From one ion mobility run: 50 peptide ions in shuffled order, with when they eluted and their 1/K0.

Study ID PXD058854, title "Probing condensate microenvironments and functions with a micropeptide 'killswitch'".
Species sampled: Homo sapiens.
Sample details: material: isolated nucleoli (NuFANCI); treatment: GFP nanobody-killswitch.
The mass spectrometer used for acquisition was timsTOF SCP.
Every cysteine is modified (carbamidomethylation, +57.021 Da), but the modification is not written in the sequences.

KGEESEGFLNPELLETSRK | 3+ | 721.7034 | 37.1 min | 0.966
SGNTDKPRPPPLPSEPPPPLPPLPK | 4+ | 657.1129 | 40.3 min | 0.895
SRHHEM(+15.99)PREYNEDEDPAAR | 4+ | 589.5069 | 11.3 min | 0.849
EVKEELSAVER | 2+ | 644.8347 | 19.8 min | 0.924
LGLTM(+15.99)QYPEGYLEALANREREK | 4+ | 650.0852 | 42.7 min | 0.867
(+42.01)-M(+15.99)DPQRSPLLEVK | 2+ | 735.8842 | 31.8 min | 1.025
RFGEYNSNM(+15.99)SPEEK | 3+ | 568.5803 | 14.9 min | 0.797
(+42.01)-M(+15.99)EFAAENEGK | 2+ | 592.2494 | 21.2 min | 0.928
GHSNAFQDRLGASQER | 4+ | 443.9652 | 16.8 min | 0.753
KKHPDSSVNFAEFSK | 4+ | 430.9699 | 21.9 min | 0.790
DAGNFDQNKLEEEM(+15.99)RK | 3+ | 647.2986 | 26.5 min | 0.891
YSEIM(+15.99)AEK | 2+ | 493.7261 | 13.8 min | 0.839
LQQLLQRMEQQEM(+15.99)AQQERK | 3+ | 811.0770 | 30.3 min | 1.009
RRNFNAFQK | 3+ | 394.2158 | 13.6 min | 0.738
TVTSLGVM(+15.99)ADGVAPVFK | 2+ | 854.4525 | 41.7 min | 1.089
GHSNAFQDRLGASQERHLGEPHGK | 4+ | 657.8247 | 17.0 min | 0.871
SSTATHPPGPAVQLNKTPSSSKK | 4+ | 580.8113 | 16.1 min | 0.870
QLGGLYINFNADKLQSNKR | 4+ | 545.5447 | 38.1 min | 0.836
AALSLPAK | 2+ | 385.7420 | 24.4 min | 0.732
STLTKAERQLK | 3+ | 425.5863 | 14.0 min | 0.752
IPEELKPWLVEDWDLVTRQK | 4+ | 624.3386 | 53.8 min | 0.916
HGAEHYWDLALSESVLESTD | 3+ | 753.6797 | 47.7 min | 0.881
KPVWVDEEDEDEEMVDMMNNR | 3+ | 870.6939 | 41.3 min | 0.949
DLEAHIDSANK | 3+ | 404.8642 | 17.4 min | 0.723
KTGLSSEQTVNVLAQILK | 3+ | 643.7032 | 50.6 min | 0.920
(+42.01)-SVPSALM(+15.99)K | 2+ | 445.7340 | 26.3 min | 0.787
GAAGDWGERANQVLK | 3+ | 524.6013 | 28.0 min | 0.789
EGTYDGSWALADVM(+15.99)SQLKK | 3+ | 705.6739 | 42.3 min | 0.988
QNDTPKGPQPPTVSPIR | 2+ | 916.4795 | 25.7 min | 1.112
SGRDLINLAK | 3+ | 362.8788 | 25.4 min | 0.682
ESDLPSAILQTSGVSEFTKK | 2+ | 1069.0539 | 44.6 min | 1.301
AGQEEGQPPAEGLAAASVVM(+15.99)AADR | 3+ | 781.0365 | 38.0 min | 1.064
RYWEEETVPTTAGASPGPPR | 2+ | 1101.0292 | 28.8 min | 1.206
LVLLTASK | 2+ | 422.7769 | 30.5 min | 0.778
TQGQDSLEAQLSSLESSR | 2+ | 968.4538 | 40.7 min | 1.141
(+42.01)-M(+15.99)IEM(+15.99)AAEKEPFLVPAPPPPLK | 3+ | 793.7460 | 49.9 min | 1.027
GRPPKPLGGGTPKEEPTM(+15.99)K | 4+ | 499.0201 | 12.6 min | 0.838
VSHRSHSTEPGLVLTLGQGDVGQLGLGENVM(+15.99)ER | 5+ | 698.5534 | 42.0 min | 0.988
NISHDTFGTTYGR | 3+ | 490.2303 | 20.4 min | 0.763
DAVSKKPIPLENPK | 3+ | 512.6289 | 19.3 min | 0.805
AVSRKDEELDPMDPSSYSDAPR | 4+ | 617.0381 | 29.0 min | 0.908
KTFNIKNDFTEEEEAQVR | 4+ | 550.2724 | 29.4 min | 0.821
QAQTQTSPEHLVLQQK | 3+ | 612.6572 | 23.6 min | 0.880
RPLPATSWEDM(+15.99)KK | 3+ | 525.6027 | 18.8 min | 0.840
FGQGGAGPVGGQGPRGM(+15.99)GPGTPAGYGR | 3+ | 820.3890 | 22.7 min | 0.917
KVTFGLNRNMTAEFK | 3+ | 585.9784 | 32.5 min | 0.861
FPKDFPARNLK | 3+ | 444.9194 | 31.4 min | 0.686
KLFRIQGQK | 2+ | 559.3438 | 15.6 min | 0.882
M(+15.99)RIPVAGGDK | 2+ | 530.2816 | 14.1 min | 0.818
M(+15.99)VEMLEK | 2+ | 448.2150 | 19.4 min | 0.772